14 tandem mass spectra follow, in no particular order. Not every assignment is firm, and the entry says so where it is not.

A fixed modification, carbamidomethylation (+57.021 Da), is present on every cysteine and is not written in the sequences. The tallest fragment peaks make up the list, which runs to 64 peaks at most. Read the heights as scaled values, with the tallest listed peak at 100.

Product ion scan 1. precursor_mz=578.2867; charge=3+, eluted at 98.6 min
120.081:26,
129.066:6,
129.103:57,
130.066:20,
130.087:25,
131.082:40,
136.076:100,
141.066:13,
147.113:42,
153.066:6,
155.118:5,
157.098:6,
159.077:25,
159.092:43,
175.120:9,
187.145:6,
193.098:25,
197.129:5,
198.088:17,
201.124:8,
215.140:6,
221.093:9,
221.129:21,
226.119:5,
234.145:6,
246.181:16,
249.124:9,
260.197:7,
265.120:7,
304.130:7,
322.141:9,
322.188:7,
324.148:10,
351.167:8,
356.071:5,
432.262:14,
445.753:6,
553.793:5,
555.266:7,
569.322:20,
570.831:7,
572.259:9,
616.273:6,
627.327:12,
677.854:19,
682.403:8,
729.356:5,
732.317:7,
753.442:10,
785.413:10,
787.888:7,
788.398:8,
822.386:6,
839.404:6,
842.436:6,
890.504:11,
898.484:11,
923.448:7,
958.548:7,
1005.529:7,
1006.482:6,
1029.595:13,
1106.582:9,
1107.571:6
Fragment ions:
y1 147.113
y2 246.181
y3 432.262
y4 569.322
y5 682.403
y6 753.442
y7 890.504
y7 2+ 445.753
y8 1005.529
y9 1106.582
y9 2+ 553.793
y10 2+ 627.327
y11 2+ 677.854
y13 2+ 787.888
b2 159.077
y1-H2O 129.103
y1-NH3 130.087
b2-H2O 141.066
b3-H2O 198.088
a2 131.082
internal-GY-CO 193.098
internal-GY 221.093
internal-TF-CO 221.129
internal-TF 249.124
internal-YT 265.120
internal-GYT-H2O 304.130
internal-GYT 322.141
internal-HAI 322.188
internal-HW 324.148
imm(F) 120.081
imm(Y) 136.076
imm(W) 159.092
Call: ASGYTFTDHAIHWVK
Probability: 0.99
Monoisotopic mass: 1731.8369 Da

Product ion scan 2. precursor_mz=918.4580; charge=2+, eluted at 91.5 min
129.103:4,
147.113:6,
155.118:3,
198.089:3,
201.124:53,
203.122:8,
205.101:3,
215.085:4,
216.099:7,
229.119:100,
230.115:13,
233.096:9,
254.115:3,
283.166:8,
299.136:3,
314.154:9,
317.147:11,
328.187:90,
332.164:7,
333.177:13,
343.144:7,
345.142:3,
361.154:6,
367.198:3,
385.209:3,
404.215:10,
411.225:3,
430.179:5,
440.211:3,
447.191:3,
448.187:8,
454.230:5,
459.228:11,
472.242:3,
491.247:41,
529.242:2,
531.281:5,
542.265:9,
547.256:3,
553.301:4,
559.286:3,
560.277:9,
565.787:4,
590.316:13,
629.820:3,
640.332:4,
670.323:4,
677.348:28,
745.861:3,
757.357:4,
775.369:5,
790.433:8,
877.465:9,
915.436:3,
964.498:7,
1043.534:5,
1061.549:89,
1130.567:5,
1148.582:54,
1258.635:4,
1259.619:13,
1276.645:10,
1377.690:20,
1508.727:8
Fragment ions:
y1 147.113
y3 333.177
y4 404.215
y5 491.247
y6 590.316
y7 677.348
y8 790.433
y9 877.465
y10 964.498
y11 1061.549
y11 2+ 531.281
y12 1148.582
y13 1276.645
y14 1377.690
y15 1508.727
b2 229.119
b3 328.187
b4 459.228
b5 560.277
b7 775.369
y1-H2O 129.103
y11-H2O 1043.534
y12-H2O 1130.567
y12-H2O 2+ 565.787
y13-H2O 1258.635
y13-NH3 1259.619
y13-H2O 2+ 629.820
y15-H2O 2+ 745.861
b5-H2O 542.265
b6-H2O 670.323
b7-H2O 757.357
a2 201.124
internal-QS-H2O 198.089
internal-MT-CO 205.101
internal-MT-H2O 215.085
internal-QS 216.099
internal-TQ 230.115
internal-MT 233.096
internal-TQS-H2O 299.136
internal-VMT-H2O 314.154
internal-TQS 317.147
internal-VMT 332.164
internal-MTQ-H2O 343.144
internal-SAGE 345.142
internal-MTQ 361.154
internal-PSSL 385.209
internal-MTQS 448.187
internal-PSSLS 472.242
Call: DIVMTQSPSSLSVSAGEK
Probability: 0.99
Monoisotopic mass: 1834.8982 Da

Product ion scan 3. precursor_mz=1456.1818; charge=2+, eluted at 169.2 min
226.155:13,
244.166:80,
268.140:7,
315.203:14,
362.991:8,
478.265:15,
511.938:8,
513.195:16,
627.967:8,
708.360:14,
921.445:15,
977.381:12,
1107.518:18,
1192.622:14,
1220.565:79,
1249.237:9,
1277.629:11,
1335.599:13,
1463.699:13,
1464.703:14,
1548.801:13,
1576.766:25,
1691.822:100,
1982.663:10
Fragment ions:
y2 244.166
y3 315.203
y4 478.265
y6 708.360
y11 1220.565
b2 268.140
b8 921.445
b9 1107.518
b11 1277.629
b12 1463.699
b13 1576.766
b14 1691.822
y2-H2O 226.155
a13 1548.801
internal-PENGD 513.195
b12 M+1 1464.703
Call: [-17.0265]-QRPEQGLEWIGWIDPENGDTEYAPK
Probability: 0.90
Monoisotopic mass: 2910.3461 Da

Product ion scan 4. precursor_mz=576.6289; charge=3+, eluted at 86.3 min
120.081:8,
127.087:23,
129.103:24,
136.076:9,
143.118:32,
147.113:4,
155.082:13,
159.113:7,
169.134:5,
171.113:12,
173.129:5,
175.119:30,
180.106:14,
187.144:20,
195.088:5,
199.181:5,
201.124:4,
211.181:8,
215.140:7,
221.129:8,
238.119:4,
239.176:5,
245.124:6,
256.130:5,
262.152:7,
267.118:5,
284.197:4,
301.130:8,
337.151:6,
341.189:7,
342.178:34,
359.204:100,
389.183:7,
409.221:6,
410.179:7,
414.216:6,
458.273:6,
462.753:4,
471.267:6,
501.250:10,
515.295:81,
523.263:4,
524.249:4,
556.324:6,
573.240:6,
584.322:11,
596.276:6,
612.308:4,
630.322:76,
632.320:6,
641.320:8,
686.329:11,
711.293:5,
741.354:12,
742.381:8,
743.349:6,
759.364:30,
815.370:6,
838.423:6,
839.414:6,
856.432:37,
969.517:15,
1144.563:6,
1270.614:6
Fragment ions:
y1 175.119
y2 262.152
y3 359.204
y3 2+ 180.106
y4 458.273
y5 515.295
y6 630.322
y7 759.364
y11 1144.563
y12 2+ 641.320
b2 171.113
b3 284.197
b5 584.322
b8 856.432
b9 969.517
b12 1270.614
y2-NH3 245.124
y3-NH3 342.178
y4-NH3 2+ 221.129
y6-H2O 612.308
y7-H2O 741.354
b8-H2O 838.423
b8-NH3 839.414
a2 143.118
a5 556.324
internal-HG 195.088
internal-YH 301.130
internal-HGTN 410.179
internal-IYH 414.216
imm(Y) 136.076
Call: GLIYHGTNLEDGVPSR
Probability: 0.99
Monoisotopic mass: 1726.8638 Da

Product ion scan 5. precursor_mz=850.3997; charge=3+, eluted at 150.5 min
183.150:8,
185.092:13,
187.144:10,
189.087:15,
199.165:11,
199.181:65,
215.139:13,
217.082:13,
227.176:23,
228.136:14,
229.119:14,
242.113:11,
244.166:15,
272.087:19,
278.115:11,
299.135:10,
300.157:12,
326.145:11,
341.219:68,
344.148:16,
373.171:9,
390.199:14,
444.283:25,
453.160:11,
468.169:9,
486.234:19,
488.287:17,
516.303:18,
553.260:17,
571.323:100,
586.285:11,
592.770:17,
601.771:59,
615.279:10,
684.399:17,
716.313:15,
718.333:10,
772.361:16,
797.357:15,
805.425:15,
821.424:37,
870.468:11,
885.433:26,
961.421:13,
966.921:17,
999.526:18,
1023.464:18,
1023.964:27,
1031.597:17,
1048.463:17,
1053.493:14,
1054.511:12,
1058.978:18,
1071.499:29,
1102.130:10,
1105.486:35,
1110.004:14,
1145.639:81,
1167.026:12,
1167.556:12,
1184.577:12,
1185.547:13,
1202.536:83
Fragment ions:
y3 390.199
y4 553.260
y5 716.313
y8 961.421
y9 1048.463
y10 1105.486
y11 1202.536
y11 2+ 601.771
b6 586.285
b7 772.361
b8 885.433
b10 1071.499
b11 1184.577
y3-NH3 373.171
y11-H2O 2+ 592.770
b4-H2O 326.145
b10-H2O 1053.493
b11-NH3 1167.556
internal-PGS 242.113
internal-PGSG 299.135
internal-GLE 300.157
internal-GLEW 486.234
Call: TGQGLEWIGEIYPGSGSTYYNEK
Probability: 0.99
Monoisotopic mass: 2548.1758 Da

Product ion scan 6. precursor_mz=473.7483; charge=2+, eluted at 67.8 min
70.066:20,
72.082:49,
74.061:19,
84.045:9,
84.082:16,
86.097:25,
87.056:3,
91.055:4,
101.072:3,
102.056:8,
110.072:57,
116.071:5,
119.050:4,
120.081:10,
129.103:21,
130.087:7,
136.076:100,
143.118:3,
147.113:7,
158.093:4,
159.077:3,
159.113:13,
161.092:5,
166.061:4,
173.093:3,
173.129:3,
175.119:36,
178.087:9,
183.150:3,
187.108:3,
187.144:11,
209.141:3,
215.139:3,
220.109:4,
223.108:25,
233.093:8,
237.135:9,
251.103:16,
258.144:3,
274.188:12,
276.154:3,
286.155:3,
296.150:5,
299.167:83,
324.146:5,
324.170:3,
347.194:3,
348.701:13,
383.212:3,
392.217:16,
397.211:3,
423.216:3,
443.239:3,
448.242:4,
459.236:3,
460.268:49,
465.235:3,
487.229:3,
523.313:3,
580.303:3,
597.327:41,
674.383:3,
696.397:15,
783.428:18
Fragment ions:
y1 175.119
y2 274.188
y3 460.268
y4 597.327
y4 2+ 299.167
y5 696.397
y5 2+ 348.701
y6 783.428
y6 2+ 392.217
b2 251.103
b4 487.229
y1-NH3 158.093
y3-NH3 443.239
y4-NH3 580.303
y6-H2O 2+ 383.212
b2-H2O 233.093
a2 223.108
a4 459.236
precursor-NH3 2+ 465.235
internal-SV-CO 159.113
internal-SV 187.108
internal-VH-CO 209.141
internal-VH 237.135
internal-WV 286.155
internal-HW-CO 296.150
internal-HW 324.146
internal-VHW 423.216
imm(V) 72.082
imm(H) 110.072
imm(Y) 136.076
Call: YSVHWVR
Probability: 0.99
Monoisotopic mass: 945.4821 Da

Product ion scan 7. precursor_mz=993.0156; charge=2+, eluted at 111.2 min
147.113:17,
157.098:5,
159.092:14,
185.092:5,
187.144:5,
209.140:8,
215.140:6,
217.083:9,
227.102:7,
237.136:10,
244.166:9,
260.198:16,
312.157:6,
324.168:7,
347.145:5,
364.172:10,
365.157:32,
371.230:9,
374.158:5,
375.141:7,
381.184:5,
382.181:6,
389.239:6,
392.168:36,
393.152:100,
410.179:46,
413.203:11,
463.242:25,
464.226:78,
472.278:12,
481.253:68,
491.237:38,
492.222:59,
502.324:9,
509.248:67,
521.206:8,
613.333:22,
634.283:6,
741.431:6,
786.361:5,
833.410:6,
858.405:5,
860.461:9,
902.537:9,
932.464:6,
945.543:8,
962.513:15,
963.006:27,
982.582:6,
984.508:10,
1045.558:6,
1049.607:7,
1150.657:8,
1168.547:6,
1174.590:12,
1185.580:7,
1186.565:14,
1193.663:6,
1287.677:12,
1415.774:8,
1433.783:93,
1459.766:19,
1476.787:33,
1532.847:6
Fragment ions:
y1 147.113
y2 260.198
y3 389.239
y4 502.324
y9 902.537
y10 1049.607
y11 1150.657
y3-H2O 371.230
precursor-NH3 2+ 984.508
imm(W) 159.092
Call: [-17.0265]-QFYNLWTFGGGTKLEIK
Probability: 0.90
Monoisotopic mass: 1984.0094 Da

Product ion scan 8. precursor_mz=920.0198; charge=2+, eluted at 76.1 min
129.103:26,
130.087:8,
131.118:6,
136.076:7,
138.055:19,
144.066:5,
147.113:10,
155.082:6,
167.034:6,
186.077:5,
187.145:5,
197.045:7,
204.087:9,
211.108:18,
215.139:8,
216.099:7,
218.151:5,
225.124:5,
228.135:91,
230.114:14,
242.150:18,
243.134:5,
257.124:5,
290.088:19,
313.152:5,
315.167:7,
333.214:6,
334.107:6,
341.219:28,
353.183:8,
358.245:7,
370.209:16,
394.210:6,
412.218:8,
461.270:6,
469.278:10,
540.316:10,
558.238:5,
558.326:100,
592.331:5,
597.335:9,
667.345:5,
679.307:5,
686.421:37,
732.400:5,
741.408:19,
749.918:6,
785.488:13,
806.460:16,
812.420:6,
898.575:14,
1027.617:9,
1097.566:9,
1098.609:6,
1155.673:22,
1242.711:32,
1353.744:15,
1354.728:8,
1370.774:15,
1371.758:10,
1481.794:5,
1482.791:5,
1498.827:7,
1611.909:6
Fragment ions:
y1 147.113
y3 333.214
y5 461.270
y6 558.326
y7 686.421
y8 785.488
y9 898.575
y10 1027.617
y12 1155.673
y13 1242.711
y14 1370.774
y15 1498.827
y15 2+ 749.918
y16 1611.909
y16 2+ 806.460
b2 228.135
b3 341.219
b4 469.278
b5 597.335
b8 812.420
y1-H2O 129.103
y1-NH3 130.087
y6-H2O 540.316
y14-NH3 1353.744
y15-NH3 1481.794
y15-NH3 2+ 741.408
b2-NH3 211.108
b6-NH3 667.345
internal-PG 155.082
internal-EL-CO 215.139
internal-QS 216.099
internal-EL-H2O 225.124
internal-QL 242.150
internal-EL 243.134
internal-QQ 257.124
internal-PGAS 313.152
internal-GASV 315.167
internal-QLQ 370.209
internal-PGASV 412.218
y15-NH3 M+1 1482.791
Call: VQLQQSGAELVKPGASVK
Probability: 0.99
Monoisotopic mass: 1838.0262 Da

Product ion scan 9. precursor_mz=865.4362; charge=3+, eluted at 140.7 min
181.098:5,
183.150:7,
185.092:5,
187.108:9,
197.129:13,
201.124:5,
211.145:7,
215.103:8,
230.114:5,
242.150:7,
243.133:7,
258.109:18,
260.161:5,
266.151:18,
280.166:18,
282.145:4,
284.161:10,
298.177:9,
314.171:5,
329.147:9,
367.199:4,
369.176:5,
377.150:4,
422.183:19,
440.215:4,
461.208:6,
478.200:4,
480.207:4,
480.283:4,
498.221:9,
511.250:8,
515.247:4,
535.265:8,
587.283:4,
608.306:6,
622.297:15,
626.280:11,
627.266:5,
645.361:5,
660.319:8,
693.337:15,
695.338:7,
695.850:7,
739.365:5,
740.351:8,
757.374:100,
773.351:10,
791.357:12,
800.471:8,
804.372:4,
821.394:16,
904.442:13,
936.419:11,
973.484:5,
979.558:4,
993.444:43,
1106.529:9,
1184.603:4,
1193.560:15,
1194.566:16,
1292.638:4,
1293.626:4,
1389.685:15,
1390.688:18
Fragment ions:
y3 422.183
y4 535.265
y5 622.297
y6 693.337
y7 821.394
y8 936.419
y9 993.444
y10 1106.529
y11 1193.560
y12 1292.638
b2 243.133
y7-NH3 804.372
internal-SPL-H2O 280.166
internal-SPL 298.177
internal-M[+15.9949]TQ 377.150
y11 M+1 1194.566
Call: ELVM[+15.9949]TQSPLSLSVSLGDQASISCR
Probability: 0.90
Monoisotopic mass: 2593.2728 Da

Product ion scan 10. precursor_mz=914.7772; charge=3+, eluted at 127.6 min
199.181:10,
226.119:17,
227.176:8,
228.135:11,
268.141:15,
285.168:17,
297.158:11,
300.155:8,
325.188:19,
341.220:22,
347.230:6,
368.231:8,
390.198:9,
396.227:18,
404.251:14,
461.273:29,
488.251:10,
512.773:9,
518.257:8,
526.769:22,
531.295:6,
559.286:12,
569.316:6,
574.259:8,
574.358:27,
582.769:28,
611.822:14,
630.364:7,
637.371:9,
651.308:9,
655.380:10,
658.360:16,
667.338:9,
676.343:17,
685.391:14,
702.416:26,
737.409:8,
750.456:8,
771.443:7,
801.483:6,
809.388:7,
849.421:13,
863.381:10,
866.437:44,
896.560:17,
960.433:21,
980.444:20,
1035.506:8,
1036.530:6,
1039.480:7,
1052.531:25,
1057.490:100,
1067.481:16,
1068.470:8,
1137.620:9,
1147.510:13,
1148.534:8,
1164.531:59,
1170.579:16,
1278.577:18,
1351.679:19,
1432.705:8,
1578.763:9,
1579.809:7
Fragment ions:
y3 390.198
y5 651.308
y7 809.388
y9 980.444
y10 1067.481
y11 1164.531
y11 2+ 582.769
y12 1278.577
b2 285.168
b7 737.409
b9 1052.531
b9 2+ 526.769
b11 2+ 611.822
b12 1351.679
b12 2+ 676.343
y11-NH3 1147.510
y11-NH3 2+ 574.259
b2-NH3 268.141
b8-NH3 849.421
b9-NH3 1035.506
b9-NH3 2+ 518.257
b12-H2O 2+ 667.338
internal-IN 228.135
internal-GLE 300.155
internal-INP 325.188
Call: QRPGQGLEWIGEINPSNGGTNFNEK
Probability: 0.99
Monoisotopic mass: 2741.3158 Da

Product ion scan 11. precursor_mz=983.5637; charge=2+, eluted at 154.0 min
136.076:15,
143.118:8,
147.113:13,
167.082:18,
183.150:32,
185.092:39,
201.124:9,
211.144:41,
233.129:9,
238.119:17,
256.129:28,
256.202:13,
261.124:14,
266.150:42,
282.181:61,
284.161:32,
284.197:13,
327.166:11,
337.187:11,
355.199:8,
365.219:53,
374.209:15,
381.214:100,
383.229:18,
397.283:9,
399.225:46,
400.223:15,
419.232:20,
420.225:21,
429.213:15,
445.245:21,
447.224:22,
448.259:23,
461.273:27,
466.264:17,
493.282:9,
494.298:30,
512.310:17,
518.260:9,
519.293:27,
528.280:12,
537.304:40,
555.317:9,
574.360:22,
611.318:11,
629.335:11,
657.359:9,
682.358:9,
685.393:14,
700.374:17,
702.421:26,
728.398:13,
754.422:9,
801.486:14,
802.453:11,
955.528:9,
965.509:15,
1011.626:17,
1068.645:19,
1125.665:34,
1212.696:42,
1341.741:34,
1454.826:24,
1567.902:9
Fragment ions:
y1 147.113
y5 461.273
y6 574.360
y7 702.421
y8 801.486
y10 1011.626
y11 1068.645
y12 1125.665
y13 1212.696
y14 1341.741
y15 1454.826
y16 1567.902
b3 399.225
b4 512.310
y7-NH3 685.393
b3-H2O 381.214
b4-H2O 494.298
Call: [+42.0106]-EVKLLESGGPLVQLGGSLK
Probability: 0.70
Lower-ranked matches: EVK[+42.0106]LLESGGPLVQLGGSLK (prob. 0.25)

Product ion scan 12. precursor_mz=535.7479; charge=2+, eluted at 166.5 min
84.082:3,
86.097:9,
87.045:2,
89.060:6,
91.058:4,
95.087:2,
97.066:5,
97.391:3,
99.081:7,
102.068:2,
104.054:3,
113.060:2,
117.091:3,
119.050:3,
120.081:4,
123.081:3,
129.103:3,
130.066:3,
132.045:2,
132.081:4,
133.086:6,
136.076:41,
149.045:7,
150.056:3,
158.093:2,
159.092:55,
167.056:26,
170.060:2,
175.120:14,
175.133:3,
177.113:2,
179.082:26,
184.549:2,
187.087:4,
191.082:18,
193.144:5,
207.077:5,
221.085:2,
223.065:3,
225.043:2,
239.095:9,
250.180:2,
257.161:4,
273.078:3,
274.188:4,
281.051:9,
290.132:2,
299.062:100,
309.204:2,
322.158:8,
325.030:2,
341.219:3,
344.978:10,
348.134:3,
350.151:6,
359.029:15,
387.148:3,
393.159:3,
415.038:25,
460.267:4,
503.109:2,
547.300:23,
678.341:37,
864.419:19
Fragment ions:
y1 175.120
y2 274.188
y3 460.267
b2 350.151
y1-NH3 158.093
y2-NH3 257.161
a2 322.158
imm(M) 104.054
imm(Y) 136.076
imm(W) 159.092
Call: YWM[+15.9949]NWVR
Probability: 0.90
Monoisotopic mass: 1069.4804 Da

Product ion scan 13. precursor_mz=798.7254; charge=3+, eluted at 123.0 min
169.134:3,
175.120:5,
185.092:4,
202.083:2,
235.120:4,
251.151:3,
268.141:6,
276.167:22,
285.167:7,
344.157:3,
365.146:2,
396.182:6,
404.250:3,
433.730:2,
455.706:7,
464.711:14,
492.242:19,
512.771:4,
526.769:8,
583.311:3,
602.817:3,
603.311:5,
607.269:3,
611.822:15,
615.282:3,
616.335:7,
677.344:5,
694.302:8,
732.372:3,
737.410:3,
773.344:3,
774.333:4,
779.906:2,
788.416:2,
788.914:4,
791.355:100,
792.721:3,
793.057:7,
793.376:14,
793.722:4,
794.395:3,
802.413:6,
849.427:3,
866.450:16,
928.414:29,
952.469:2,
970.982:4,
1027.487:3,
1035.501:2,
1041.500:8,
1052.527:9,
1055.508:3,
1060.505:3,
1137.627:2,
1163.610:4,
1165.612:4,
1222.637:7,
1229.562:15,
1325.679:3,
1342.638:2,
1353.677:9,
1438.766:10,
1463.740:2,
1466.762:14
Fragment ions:
y1 175.120
y2 276.167
y4 492.242
y5 607.269
y6 694.302
y7 791.355
y7 2+ 396.182
y8 928.414
y8 2+ 464.711
y9 1041.500
y11 1229.562
y11 2+ 615.282
y12 1342.638
y19 2+ 1055.508
b2 285.167
b7 737.410
b8 866.450
b8 2+ 433.730
b9 1052.527
b9 2+ 526.769
b10 1165.612
b10 2+ 583.311
b11 1222.637
b11 2+ 611.822
b12 1353.677
b12 2+ 677.344
b13 1466.762
b14 2+ 802.413
y7-H2O 773.344
y7-NH3 774.333
y8-H2O 2+ 455.706
b2-NH3 268.141
b8-NH3 849.427
b9-NH3 1035.501
b11-H2O 2+ 602.817
b11-NH3 2+ 603.311
a10 1137.627
a12 1325.679
a13 1438.766
precursor-H2O 3+ 792.721
precursor-NH3 3+ 793.057
internal-PS 185.092
internal-HP 235.120
internal-IH 251.151
Call: QRPGQGLEWIGMIHPSDSETR
Probability: 0.99
Monoisotopic mass: 2393.1546 Da

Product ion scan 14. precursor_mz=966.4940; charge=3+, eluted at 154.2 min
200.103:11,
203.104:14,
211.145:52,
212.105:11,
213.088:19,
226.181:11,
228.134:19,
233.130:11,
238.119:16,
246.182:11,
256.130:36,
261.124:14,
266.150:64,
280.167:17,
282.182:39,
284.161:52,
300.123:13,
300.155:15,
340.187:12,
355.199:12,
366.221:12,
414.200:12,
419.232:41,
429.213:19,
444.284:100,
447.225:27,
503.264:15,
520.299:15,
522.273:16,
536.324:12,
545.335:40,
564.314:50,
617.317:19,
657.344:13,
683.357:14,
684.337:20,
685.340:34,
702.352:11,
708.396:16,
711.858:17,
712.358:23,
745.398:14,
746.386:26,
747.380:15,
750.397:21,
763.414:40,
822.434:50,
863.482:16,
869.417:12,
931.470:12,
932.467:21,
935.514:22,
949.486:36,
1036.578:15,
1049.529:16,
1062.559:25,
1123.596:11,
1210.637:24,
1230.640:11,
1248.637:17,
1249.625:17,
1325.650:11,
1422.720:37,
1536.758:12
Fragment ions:
y4 444.284
y5 545.335
y6 708.396
y7 822.434
y8 935.514
y9 1036.578
y10 1123.596
y11 1210.637
b5 2+ 233.130
b6 522.273
b12 1249.625
b18 2+ 931.470
y13-H2O 2+ 702.352
b8-H2O 746.386
b8-NH3 747.380
b9-H2O 932.467
internal-GLE 300.155
internal-GEIN 414.200
internal-LEW 429.213
Call: [-17.0265]-QAPGKGLEWIGEINPNSSTINYTPSLK
Probability: 0.90
Monoisotopic mass: 2896.4607 Da

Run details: Enzymatic digestion was performed using trypsin. Acquired on Q Exactive HF with HCD.